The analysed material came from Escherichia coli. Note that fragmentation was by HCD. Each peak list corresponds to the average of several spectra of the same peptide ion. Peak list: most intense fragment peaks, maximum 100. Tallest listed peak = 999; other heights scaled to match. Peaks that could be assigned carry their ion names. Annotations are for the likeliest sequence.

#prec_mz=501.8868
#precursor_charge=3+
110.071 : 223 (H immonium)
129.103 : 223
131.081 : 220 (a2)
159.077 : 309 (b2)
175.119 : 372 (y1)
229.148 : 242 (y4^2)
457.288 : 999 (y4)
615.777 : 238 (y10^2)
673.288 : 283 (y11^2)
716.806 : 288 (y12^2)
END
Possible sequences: {"ASDNDEHYDPGKR": "90%"}
Chemical formula: C61H90N20O25 | Calculated monoisotopic mass: 1502.6386 Da | Matched intensity: 93% | Backbone bonds with an ion: 5 of 12 | Order taken from the database: N4-D9, P10-K12